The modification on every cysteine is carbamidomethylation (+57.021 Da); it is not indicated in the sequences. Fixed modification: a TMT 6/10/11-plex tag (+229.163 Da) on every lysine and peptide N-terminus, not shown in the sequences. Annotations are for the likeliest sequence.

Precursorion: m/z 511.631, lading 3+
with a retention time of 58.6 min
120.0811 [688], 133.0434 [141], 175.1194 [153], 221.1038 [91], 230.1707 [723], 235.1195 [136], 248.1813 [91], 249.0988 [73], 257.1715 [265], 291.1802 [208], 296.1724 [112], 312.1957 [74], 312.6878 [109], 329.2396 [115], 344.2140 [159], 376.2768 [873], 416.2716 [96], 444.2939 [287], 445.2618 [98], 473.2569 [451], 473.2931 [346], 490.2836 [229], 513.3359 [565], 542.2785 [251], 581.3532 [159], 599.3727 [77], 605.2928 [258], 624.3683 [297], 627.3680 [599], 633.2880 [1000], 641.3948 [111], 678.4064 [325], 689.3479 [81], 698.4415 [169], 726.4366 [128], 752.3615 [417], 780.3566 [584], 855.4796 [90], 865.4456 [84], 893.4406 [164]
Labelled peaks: 175.12 = y1, 444.29 = y4, 581.35 = y5, 291.18 = y5(2+), 678.41 = y6, 329.24 = b1, 416.27 = b2, 473.29 = b3, 627.37 = b5, 726.44 = b6, 855.48 = b7, 599.37 = a5, 698.44 = a6, 230.17 = whole tag
Proposed peptide: VSGPGVEPHGVLR, 99%
PTMs: only the fixed ones
Formula: C65[13C]4H114N19[15N]O19
Calculated monoisotopic mass: 1531.8674 Da
Protein match: Filamin-C (Flnc, Q8VHX6)
Taxon: Mus musculus
Precursor neutral mass: 1531.871 Da
Residues whose order the peaks leave open: P4-G5, G10-L12

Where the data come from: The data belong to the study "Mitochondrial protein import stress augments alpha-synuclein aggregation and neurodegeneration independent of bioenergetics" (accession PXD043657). Sample from Mus musculus. The sample: material: spinal cord, Triton X-100 insoluble fraction; extract: 0.5% Triton X-100 insoluble fraction. enzyme=trypsin. Acquired on Orbitrap Fusion Lumos.